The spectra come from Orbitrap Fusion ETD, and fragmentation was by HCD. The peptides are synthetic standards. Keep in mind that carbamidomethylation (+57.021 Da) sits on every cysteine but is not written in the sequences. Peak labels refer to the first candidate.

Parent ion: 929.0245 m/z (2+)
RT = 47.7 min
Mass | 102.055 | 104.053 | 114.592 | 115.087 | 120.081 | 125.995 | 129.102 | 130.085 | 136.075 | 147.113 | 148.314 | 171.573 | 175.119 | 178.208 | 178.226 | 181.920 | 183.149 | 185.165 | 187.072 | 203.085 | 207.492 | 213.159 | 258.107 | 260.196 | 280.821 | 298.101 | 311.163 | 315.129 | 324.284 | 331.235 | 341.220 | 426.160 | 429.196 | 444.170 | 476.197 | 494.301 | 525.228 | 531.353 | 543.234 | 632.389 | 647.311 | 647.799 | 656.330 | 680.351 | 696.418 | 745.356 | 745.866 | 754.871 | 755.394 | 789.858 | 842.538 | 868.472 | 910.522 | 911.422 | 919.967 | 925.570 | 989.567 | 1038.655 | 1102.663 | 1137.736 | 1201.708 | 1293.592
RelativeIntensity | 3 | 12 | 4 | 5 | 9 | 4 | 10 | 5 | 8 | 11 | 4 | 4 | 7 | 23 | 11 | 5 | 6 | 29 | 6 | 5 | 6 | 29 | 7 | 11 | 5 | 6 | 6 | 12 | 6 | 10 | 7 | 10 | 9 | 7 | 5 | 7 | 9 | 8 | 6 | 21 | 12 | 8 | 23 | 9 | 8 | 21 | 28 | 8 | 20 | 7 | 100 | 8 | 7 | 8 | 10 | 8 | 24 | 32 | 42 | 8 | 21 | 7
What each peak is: y1 +K at 147.113; y2 +L at 260.196; y3 +A at 331.235; y5 +SI at 531.353; y6 +T at 632.389; y8 +PI at 842.538; y9 +M(ox) at 989.567; y10 +L at 1102.663; y11 +V at 1201.708; b2 +LV at 213.159; b6 at 656.330; b7 +V at 755.394; b8 +L at 868.472; y1-H2O at 129.102; y1-NH3 at 130.085; y9-CH4SO at 925.570; y10-CH4SO at 1038.655; y11-CH4SO at 1137.736; a2 at 185.165; int. EG at 187.072; int. EQ at 258.107; int. GEQ at 315.129; int. QVL at 341.220; int. EGEQ at 444.170; E immonium at 102.055; M immonium at 104.053
Shortlist: {"LVEGEQVLM(ox)PITSIALK": "confident"}
Chemical formula: C83H145N19O26S
Mass error: +0.8 ppm
Bonds covered: 10 of 16
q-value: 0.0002
Peptide ends: one end was not made by the enzyme